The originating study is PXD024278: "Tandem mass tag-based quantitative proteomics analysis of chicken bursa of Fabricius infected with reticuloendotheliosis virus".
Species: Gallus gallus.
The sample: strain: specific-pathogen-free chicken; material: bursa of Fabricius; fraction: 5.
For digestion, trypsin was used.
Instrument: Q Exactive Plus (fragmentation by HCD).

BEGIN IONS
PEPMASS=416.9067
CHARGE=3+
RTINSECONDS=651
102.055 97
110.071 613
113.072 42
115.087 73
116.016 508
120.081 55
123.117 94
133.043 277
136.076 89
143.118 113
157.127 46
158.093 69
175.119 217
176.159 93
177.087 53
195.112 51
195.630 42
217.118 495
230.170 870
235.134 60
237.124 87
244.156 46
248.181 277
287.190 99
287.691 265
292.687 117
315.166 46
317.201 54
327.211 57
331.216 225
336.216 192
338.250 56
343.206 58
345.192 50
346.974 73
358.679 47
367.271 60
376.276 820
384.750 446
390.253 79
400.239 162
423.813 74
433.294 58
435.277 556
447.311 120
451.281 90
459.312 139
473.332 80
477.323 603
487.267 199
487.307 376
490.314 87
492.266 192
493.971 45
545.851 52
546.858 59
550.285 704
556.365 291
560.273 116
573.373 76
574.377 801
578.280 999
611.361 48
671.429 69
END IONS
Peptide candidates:
1) (+229.16)-TSC(+57.02)PPTK(+229.16) | 98%
Modified residues: a TMT 6/10/11-plex tag on the N-terminus, carbamidomethylation on C3 and a TMT 6/10/11-plex tag on K7
Elemental formula: C48[13C]8H95N11[15N]2O16S
Calculated monoisotopic mass: 1247.6950 Da
Matched intensity: 51%
Bonds covered: 5 of 6
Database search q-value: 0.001
Source protein: Fatty acid synthase (FASN, P12276)
Protein's organism: Gallus gallus
Neutral mass: 1247.698 Da
Stretches of unproven order: S2-C3
Fragment matches: b3+ (578.280); cleaved tag (230.170); y1+ (376.276); y3+ (574.377); a3+ (550.285); y2+ (477.323); y3-H2O+ (556.365); imm(C(cam)) (133.043); y3++ (287.691); b1+ (331.216); y4++ (336.216); b2-H2O+ (400.239); y2-H2O+ (459.312); b3-H2O+ (560.273); a2+ (390.253); y4+ (671.429); y4-H2O++ (327.211); int(PP) (195.112)